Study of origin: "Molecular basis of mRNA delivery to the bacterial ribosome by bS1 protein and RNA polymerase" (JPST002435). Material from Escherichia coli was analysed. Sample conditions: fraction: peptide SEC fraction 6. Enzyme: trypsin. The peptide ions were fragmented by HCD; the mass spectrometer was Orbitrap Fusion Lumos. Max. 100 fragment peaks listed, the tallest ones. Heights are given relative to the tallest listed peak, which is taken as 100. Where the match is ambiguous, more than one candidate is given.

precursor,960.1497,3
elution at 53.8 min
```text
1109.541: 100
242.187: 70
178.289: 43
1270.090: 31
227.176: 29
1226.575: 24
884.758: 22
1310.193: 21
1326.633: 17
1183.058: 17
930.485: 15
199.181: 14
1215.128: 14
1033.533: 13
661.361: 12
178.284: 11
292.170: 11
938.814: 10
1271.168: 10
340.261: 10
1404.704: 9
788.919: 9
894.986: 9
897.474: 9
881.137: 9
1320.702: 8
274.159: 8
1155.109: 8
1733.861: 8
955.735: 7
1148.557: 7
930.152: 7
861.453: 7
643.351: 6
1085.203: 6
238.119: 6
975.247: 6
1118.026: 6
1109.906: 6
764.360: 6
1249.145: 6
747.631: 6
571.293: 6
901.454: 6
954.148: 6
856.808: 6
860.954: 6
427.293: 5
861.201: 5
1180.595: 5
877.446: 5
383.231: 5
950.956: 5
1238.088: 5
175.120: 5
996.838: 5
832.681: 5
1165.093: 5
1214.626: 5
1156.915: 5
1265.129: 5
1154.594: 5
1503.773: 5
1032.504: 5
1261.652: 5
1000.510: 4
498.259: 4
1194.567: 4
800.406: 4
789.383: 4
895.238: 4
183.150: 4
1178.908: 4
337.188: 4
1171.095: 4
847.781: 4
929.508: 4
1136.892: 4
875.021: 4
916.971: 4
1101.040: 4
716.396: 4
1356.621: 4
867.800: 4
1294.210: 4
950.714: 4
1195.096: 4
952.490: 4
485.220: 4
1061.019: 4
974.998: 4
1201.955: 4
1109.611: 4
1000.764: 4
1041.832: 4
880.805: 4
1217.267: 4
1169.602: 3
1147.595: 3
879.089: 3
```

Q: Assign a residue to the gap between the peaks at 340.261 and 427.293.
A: The spacing comes out at 87.032. That corresponds to serine (S), residue mass 87.032.

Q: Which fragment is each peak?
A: 199.18 = a2, 227.18 = b2, 340.26 = b3, 427.29 = b4, 485.22 = int(PGC(cam)AV), 498.26 = y4, 643.35 = b6-H2O, 661.36 = b6, 764.36 = y6, 877.45 = y7, 884.76 = y24+++, 916.97 = y16++, 938.81 = precursor-CH4SO+++, 952.49 = y17++, 954.15 = precursor-H2O+++, 1032.50 = y18++, 1033.53 = y9, 1061.02 = y19++, 1109.54 = y20++, 1148.56 = y10, 1183.06 = y21++, 1226.58 = y22++, 1238.09 = y23-CH4SO++, 1261.65 = y11, 1270.09 = y23++, 1326.63 = y24++, 1404.70 = y12, 1503.77 = y13, 1733.86 = y15

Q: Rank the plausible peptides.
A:
1) ILLSSM(ox)PGC(cam)AVTEVE(me)IDGVLHEYSTK (0.90)